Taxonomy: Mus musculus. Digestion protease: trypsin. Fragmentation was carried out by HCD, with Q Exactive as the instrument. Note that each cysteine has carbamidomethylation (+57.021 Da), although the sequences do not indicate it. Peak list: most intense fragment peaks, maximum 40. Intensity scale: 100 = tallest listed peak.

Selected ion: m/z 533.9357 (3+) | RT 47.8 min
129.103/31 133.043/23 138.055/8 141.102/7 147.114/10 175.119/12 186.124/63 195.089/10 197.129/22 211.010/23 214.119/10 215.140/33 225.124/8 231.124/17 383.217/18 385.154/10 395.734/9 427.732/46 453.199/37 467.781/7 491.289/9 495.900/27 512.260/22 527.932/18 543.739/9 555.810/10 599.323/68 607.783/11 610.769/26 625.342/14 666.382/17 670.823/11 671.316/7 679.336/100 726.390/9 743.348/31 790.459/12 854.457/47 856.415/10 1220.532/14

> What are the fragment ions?
175.119 → y1 +R
383.217 → y3 +HA
512.260 → y4 +E
625.342 → y5 +I
726.390 → y6 +T
491.289 → y8^2+ +RV
555.810 → y9^2+ +E
599.323 → y10^2+ +S
679.336 → y11^2+ +C
670.823 → y11-NH3^2+
225.124 → b2-H2O
385.154 → b3-H2O
856.415 → b7-H2O
215.140 → a2
527.932 → precursor-H2O^3+
133.043 → Imm-C(cam)

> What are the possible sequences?
ELCSERVTIEHAR
ID confidence: 0.99

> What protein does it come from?
Serine/arginine-rich splicing factor 5 (Srsf5, O35326), residues 61 to 73.

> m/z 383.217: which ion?
Ion y3 is the peak at m/z 383.217: the last 3 residues (HAR), charge 1+.

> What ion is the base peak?
Identity of m/z 679.336: y11^2+ - the last 11 residues (CSERVTIEHAR), charge 2+.

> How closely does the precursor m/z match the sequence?
Against the calculated m/z of 533.9351, the error is +1.1 ppm.